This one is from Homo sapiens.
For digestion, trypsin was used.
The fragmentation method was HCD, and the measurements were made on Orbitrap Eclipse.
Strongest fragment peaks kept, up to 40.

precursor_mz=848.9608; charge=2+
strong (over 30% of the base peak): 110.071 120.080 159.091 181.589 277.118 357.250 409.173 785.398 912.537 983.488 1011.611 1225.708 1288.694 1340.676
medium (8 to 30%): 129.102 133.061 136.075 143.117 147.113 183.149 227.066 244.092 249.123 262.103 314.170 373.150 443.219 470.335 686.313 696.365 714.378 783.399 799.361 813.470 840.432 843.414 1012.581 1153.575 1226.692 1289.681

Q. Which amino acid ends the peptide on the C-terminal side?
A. It is lysine (K).

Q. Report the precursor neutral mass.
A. Neutral mass: 1695.907 Da; formula: (m/z − 1.00728) × 2.

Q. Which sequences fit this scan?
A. GEWVDVVVDDLLPIK [0.99]

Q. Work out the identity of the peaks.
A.
y1-H2O: 129.102
y1: 147.113
immonium W: 159.091
int(VDV): 314.170
y3: 357.250
b3: 373.150
y4: 470.335
b6: 686.313
b7: 785.398
y7: 813.470
parent-NH3^2+: 840.432
y8: 912.537
y9: 1011.611
y11: 1225.708
b12: 1340.676

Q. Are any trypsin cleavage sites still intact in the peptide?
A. The peptide contains none.

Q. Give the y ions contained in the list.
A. y1, y3, y4, y7, y8, y9 and y11.